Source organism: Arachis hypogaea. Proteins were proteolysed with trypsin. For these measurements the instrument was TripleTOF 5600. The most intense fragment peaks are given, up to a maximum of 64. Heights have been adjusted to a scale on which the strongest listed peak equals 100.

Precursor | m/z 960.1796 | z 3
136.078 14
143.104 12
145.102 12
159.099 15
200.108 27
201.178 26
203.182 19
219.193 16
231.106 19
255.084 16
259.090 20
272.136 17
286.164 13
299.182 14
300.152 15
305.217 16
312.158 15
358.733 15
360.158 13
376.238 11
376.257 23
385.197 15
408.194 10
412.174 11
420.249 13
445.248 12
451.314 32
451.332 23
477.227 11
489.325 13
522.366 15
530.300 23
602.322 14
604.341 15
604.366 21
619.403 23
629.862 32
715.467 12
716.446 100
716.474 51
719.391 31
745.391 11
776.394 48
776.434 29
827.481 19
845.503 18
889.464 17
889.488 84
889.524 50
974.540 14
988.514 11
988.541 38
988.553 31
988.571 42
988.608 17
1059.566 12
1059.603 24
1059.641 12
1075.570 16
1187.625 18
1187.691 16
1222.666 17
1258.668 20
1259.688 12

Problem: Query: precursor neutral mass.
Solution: 2877.517 Da. Working: subtract the proton mass 1.00728 from the m/z, then multiply by 3.

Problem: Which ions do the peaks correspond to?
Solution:
- 300.152: int ALD
- 358.733: y4^2+
- 376.257: b1
- 451.314: y1
- 477.227: int VFTE
- 489.325: b2
- 522.366: y2
- 604.366: b3
- 619.403: y3
- 716.474: y4
- 719.391: b4
- 776.394: b5
- 827.481: y5-18
- 845.503: y5
- 889.488: b6
- 974.540: y6
- 988.553: b7
- 1059.603: b8
- 1075.570: y7
- 1187.625: b9
- 1222.666: y8
- 1258.668: b10
- 1259.688: b10 13C

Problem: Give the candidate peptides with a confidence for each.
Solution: [iTRAQ8plex]-ALDDGIVAQAALDVFTEEPPAK[iTRAQ8plex] (prob. 99%)

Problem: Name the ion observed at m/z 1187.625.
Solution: m/z 1187.625 is assigned as b9, that is, the first 9 residues (ALDDGIVAQ), charge 1+.